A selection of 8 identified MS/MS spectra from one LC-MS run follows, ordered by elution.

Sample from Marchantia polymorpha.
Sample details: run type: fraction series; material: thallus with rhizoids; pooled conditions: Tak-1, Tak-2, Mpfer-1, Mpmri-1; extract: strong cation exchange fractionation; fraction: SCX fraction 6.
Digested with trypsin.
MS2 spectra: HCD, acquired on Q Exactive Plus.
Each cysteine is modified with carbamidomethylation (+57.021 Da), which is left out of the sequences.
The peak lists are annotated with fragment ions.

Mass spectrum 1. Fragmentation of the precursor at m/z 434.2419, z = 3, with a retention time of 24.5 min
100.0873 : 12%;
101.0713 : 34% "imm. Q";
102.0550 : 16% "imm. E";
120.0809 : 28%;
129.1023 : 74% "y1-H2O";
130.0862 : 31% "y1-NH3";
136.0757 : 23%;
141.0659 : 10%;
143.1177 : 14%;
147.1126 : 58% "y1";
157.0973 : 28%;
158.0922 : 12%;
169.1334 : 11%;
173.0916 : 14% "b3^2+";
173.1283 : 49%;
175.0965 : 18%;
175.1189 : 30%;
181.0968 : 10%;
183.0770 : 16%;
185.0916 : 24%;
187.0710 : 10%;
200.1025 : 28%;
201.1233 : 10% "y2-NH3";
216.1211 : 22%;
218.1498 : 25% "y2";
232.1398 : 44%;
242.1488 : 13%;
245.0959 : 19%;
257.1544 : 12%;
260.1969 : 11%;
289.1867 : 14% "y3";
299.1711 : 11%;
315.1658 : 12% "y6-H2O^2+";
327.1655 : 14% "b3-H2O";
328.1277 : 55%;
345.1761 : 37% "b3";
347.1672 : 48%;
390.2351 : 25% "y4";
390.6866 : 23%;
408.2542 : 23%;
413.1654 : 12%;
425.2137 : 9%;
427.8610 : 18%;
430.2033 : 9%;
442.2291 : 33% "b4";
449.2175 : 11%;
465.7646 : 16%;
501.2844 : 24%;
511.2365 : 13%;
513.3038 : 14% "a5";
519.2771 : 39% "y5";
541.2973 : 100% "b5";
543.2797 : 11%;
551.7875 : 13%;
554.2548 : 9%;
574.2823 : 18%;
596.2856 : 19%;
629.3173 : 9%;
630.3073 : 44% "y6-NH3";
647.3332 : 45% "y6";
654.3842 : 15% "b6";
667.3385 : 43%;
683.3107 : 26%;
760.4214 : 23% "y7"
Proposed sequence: KTDPVIQETAAK [99%]

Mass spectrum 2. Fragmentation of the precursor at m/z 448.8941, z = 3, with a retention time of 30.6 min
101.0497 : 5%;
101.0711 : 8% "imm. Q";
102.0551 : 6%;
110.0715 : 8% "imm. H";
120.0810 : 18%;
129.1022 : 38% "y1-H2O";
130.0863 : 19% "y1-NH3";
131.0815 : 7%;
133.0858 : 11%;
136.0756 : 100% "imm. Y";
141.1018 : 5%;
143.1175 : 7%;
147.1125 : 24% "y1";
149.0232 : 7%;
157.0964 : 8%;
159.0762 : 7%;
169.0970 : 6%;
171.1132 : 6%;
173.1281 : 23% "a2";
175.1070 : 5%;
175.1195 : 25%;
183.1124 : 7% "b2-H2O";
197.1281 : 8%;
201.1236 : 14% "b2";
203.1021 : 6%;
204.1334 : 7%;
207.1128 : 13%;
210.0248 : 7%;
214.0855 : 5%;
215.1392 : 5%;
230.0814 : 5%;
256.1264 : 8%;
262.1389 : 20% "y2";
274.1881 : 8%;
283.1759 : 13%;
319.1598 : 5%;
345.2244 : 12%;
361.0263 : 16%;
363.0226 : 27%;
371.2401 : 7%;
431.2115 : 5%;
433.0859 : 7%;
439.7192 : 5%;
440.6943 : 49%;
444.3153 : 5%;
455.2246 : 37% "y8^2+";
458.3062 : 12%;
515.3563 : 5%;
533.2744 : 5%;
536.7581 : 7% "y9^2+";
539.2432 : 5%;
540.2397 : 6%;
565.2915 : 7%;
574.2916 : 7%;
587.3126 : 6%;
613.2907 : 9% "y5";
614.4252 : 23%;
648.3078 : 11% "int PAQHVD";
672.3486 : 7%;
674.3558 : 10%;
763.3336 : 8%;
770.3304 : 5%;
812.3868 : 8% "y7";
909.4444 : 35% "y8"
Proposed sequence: ISAYPAQHVDDK via the M+1 peak [99%]

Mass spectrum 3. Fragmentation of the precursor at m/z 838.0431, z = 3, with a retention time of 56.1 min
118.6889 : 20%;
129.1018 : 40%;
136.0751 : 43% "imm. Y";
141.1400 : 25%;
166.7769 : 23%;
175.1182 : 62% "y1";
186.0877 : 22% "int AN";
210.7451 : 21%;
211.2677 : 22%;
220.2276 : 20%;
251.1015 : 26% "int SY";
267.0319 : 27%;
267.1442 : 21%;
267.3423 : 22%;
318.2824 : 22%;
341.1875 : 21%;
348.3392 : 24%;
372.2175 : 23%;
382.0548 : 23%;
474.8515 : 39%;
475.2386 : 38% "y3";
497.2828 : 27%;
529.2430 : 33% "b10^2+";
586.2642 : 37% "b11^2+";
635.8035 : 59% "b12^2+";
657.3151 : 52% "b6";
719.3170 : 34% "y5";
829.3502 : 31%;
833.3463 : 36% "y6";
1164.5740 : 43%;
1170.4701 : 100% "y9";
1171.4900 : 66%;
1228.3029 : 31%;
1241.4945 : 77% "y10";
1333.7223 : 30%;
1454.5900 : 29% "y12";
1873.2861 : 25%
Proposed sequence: KAEDNVSNQANVASSYNEDWNR via the M+1 peak [90%]

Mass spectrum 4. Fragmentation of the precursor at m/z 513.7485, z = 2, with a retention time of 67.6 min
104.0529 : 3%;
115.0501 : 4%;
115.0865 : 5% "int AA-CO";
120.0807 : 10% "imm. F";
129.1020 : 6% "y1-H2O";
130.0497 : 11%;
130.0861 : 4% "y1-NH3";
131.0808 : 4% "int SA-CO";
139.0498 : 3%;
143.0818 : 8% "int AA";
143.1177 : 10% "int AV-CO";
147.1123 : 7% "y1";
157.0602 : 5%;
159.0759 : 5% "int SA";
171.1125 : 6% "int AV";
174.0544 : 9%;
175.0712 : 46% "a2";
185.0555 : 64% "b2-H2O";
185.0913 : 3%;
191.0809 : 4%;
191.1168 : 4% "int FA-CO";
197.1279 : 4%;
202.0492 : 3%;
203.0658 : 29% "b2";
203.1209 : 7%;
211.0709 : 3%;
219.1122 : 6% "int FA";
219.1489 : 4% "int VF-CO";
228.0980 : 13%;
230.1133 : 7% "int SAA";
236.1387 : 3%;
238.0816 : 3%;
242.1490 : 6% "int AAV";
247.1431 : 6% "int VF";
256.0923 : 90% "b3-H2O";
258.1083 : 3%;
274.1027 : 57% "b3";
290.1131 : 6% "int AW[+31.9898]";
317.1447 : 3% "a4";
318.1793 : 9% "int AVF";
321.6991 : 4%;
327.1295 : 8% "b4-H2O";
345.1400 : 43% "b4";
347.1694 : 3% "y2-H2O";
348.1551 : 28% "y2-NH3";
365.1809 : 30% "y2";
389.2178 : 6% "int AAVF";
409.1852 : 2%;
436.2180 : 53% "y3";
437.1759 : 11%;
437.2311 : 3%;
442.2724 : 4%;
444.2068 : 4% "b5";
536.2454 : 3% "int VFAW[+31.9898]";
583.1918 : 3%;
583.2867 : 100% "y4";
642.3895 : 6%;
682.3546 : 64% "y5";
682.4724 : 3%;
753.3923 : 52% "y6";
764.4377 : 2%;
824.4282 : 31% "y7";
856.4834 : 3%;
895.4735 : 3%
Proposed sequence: DSAAVFAW[+31.9898]K [90%]

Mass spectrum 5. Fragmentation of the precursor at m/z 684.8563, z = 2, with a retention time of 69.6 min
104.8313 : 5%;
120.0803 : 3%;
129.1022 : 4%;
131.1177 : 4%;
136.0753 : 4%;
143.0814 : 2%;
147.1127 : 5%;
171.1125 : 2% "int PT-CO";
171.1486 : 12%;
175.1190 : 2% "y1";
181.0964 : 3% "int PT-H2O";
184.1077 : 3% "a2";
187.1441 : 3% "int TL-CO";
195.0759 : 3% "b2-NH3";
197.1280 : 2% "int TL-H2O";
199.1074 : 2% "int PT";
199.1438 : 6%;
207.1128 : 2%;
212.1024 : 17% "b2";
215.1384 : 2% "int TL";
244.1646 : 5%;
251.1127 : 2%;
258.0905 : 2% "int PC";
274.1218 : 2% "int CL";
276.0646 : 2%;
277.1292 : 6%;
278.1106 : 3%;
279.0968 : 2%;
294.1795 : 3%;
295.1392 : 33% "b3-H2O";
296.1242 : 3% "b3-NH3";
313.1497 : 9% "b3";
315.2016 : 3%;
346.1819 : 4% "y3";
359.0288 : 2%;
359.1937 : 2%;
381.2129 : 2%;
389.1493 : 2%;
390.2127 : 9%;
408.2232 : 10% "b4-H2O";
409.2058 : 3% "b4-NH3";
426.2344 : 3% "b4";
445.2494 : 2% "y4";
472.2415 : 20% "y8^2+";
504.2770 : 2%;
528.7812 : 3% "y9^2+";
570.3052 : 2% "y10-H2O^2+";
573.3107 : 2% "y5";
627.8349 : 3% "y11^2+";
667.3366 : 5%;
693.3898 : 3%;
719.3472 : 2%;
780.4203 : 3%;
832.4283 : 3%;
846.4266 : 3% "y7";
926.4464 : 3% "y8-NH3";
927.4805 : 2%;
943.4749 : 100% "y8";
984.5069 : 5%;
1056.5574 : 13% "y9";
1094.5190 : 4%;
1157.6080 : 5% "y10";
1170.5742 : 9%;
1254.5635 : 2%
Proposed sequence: NPTLPCLQVGNR [90%]

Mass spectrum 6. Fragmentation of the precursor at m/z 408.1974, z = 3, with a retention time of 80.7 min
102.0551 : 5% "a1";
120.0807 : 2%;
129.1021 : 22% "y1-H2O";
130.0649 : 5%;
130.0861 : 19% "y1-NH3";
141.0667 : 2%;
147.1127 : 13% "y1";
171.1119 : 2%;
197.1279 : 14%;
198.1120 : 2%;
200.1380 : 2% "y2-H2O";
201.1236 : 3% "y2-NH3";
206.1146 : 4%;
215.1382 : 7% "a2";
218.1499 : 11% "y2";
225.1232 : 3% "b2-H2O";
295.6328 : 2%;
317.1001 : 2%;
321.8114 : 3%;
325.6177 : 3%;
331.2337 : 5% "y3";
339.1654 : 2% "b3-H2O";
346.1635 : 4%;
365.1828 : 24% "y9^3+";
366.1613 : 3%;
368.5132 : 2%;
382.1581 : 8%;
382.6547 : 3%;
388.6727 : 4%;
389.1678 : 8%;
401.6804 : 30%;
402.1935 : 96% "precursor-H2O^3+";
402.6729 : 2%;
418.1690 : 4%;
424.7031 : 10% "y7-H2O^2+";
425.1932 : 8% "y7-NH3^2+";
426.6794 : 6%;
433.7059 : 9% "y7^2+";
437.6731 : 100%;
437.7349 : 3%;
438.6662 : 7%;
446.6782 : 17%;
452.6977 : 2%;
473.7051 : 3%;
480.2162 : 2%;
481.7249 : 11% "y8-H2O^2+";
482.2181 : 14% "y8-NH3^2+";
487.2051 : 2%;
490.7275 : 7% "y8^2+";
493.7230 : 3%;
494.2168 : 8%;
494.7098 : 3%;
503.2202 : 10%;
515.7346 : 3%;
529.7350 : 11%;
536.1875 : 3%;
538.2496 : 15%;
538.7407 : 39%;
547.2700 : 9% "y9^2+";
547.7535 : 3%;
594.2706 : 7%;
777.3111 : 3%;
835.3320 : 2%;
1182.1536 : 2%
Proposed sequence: ELNPVWDLAK and a calcium ion in place of two protons (+37.947 Da), position not fixed by the fragments [90%]

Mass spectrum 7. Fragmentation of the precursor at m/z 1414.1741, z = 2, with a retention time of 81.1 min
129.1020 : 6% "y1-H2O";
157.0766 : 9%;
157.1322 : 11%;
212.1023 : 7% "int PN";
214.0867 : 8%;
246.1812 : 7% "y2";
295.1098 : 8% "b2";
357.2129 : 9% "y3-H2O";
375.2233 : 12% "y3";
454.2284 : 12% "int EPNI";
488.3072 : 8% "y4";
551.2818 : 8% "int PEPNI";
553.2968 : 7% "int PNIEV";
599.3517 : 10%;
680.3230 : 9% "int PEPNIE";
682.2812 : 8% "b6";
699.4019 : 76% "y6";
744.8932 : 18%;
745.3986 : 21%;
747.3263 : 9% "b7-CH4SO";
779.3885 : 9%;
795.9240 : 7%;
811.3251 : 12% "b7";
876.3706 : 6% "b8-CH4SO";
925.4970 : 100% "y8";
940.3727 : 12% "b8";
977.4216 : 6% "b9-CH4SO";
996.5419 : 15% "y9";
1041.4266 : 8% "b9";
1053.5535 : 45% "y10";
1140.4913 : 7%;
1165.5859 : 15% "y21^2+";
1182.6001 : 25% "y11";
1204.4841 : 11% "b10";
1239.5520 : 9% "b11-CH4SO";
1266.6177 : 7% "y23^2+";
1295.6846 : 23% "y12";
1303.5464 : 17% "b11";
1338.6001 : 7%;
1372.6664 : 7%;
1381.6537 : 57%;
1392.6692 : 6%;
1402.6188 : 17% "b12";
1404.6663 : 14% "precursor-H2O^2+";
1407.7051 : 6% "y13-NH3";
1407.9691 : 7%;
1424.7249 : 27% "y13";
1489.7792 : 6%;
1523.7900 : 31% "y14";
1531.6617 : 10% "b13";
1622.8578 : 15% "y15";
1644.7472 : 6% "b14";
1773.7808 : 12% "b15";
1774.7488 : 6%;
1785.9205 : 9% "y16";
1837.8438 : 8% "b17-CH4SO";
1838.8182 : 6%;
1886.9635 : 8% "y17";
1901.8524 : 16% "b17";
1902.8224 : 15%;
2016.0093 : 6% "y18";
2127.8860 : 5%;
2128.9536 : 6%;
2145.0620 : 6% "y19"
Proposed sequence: FM[+15.9949]SDGKEETYVVELEGAPEPNIEVK via the M+1 peak [99%]

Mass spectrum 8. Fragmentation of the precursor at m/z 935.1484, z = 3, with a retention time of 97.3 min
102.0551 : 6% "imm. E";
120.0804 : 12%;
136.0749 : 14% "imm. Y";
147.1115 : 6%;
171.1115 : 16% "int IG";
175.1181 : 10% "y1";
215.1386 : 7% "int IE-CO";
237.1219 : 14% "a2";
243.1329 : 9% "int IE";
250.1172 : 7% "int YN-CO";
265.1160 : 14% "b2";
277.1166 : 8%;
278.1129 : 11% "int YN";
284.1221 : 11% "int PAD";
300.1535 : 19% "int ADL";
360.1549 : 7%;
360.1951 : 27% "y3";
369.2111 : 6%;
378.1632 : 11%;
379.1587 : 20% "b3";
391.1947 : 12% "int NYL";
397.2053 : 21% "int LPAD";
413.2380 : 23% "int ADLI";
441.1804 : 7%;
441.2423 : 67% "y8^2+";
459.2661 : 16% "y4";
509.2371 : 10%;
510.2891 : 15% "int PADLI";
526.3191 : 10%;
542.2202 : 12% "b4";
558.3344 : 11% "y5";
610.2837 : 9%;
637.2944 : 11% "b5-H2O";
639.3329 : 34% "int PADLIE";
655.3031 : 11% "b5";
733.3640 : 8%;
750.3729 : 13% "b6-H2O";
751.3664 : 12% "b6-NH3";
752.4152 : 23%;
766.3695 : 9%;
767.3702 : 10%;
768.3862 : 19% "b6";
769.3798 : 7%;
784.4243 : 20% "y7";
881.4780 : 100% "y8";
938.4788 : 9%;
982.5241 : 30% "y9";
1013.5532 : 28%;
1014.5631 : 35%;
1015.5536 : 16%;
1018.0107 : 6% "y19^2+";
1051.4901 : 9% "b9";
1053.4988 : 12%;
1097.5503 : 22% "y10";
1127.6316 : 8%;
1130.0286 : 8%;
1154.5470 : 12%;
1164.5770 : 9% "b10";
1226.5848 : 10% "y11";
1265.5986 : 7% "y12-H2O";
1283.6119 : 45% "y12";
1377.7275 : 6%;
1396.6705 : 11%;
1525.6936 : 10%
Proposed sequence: TYNYLLPADLIEIGEDTPPEVVGQR via the M+1 peak [99%]